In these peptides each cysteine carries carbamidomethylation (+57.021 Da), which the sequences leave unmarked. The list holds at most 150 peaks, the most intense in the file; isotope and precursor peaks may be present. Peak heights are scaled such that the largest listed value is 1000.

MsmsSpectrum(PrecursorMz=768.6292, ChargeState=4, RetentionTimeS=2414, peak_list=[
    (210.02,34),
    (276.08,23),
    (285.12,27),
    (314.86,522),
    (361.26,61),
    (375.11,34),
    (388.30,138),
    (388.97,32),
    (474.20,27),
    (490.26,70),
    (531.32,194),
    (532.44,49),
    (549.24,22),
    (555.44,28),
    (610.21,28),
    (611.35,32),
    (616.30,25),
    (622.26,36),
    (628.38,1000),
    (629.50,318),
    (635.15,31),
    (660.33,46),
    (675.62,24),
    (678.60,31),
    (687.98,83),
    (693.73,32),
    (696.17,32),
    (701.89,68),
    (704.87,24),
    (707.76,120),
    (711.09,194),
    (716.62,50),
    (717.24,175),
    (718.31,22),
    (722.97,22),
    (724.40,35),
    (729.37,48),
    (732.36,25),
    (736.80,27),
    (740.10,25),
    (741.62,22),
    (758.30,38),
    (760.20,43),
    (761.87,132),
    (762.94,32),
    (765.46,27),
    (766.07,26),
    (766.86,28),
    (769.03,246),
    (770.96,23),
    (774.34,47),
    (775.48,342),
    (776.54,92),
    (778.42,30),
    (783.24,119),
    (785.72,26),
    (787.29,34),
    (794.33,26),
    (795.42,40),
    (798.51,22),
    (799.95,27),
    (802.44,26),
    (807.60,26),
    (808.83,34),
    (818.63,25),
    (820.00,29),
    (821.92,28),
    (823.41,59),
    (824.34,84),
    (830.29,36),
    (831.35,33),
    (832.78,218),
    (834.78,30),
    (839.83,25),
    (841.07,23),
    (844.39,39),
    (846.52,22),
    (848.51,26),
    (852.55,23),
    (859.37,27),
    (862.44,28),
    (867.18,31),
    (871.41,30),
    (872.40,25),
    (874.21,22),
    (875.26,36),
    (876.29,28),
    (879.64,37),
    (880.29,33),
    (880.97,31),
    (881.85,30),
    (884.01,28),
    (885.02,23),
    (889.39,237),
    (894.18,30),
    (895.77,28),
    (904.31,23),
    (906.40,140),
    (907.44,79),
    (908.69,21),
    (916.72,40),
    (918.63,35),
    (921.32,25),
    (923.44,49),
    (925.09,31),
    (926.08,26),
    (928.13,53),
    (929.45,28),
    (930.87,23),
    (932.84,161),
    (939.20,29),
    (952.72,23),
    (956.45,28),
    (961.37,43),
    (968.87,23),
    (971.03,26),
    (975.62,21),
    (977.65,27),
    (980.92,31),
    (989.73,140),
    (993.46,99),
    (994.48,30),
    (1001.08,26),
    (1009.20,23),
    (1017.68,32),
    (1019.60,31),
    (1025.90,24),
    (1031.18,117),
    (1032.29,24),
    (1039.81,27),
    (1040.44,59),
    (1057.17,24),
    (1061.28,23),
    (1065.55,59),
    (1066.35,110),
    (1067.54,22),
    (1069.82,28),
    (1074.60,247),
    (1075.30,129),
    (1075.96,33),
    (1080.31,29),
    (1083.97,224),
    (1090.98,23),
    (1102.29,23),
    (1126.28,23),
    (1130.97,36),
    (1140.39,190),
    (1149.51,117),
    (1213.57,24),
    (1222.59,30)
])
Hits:
1) CDVDIRKDLYANTVLSGGTSMFPGIADR, 0.99
PTMs: only the fixed ones
Elemental formula: C131H211N37O44S2
Mass error: +0.8 ppm
Matched intensity: 49%
Bonds covered: 13 of 27
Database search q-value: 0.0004
Precursor neutral mass: 3070.488 Da
Fragment ions:
276.08  b2
314.86  y6 2+
361.26  y3
375.11  b3
388.30  y7 2+
474.20  y4
490.26  b4
531.32  y5
532.44  y5 M+1
628.38  y6
629.50  y6 M+1
775.48  y7
776.54  y7 M+1
783.24  b13 2+
832.78  b14 2+
889.39  b15 2+ or y8-NH3
906.40  y8
907.44  y8 M+1
932.84  b16 2+ or y26 3+
989.73  b18 2+
993.46  y9
994.48  y9 M+1
1031.18  b19-H2O 2+
1074.60  b20-H2O 2+
1083.97  b20 2+ or y21-H2O 2+
1149.51  b21 2+

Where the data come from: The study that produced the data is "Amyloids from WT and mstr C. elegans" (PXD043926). Material from Caenorhabditis elegans was analysed. Young adult worms homogenized in NP-40 lysis buffer, Benzonase-treated; insoluble pellet washed, amyloids recovered in water washes and salted out with 200 mM NaCl; trypsin and chymotrypsin digestion; Orbitrap Fusion Lumos LC-MS/MS. The sample: strain: N2; genotype: wild type; material: whole worms; time: young adult; extract: amyloid enrichment (water-recovered, NaCl-precipitated insoluble fraction). The digest was prepared with trypsin. Acquisition: HCD on Orbitrap Fusion Lumos. Fragment m/z values are accurate only to about 0.5.